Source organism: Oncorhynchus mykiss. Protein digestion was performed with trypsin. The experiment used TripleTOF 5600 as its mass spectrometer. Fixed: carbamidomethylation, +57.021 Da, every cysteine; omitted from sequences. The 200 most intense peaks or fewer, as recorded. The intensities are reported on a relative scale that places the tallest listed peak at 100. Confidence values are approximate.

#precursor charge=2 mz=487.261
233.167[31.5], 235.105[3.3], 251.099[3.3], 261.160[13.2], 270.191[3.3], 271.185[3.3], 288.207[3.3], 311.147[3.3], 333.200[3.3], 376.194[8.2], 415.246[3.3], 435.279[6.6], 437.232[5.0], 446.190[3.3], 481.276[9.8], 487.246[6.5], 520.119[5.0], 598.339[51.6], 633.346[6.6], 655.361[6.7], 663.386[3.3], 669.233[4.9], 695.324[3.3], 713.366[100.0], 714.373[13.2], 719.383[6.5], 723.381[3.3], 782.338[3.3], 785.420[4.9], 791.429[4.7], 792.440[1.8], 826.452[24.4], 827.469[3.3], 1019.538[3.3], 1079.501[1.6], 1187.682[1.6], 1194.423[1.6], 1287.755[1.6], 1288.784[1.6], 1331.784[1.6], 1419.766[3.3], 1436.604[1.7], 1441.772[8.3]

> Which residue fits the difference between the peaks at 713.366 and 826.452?
It works out to 113.086, which fits leucine or isoleucine (L/I) (residue mass 113.084).

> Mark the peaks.
y2 +LR at 288.207; y3 +F at 435.279; y4 +Y at 598.339; y5 +D at 713.366; y6 +L at 826.452; b2 +FL at 261.160; b3 +D at 376.194; a2 at 233.167; y5 M+1 at 714.373

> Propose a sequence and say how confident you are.
FLDYFLR (confidence 99%)

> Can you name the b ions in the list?
b2 and b3.

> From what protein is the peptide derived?
Threonine synthase-like 2 (thnsl2, A0A8C7W3M5), residues 123 to 129; the same sequence is also encoded elsewhere (other genes: 1).

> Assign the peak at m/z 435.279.
That's y3 at m/z 435.279, in other words the last 3 residues (FLR), charge 1+.